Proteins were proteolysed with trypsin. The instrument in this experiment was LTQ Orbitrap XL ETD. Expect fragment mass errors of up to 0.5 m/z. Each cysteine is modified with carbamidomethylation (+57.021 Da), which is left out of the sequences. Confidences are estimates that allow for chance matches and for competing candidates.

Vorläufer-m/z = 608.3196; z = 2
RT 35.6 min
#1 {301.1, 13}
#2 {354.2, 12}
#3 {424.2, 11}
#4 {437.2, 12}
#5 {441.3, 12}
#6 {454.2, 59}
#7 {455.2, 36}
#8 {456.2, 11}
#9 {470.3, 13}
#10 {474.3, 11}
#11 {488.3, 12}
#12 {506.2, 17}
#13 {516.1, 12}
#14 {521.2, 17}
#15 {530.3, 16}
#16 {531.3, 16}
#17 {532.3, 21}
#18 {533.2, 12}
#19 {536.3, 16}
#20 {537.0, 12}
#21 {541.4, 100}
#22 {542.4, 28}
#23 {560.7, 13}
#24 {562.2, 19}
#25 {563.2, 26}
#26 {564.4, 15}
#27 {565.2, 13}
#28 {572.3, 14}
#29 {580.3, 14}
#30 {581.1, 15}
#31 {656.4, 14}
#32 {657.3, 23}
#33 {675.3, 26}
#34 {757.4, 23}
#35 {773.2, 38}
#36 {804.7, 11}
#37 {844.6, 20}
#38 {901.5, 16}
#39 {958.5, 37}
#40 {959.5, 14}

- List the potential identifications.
  SGLGGSTDPGLVR
Probability: 0.99

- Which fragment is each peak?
  y5+ = 541.4, y10+ = 958.5, y5+ M+1 = 542.4, b8+ = 675.3, b8-H2O+ = 657.3, y7+ = 757.4, a7+ = 532.3, y8+ = 844.6, y9+ = 901.5, y11++ = 536.3, y10+ M+1 = 959.5, y6+ = 656.4, b6-H2O+ = 441.3, b5-H2O+ = 354.2

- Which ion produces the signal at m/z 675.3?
  The ion at m/z 675.3 is b8+, corresponding to the first 8 residues (SGLGGSTD), charge 1+.

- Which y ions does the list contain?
  y5, y6, y7, y8, y9, y10 and y11.

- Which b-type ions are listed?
  b8.

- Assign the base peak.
  The peak at m/z 541.4 comes from y5+, that is, the last 5 residues (PGLVR), charge 1+.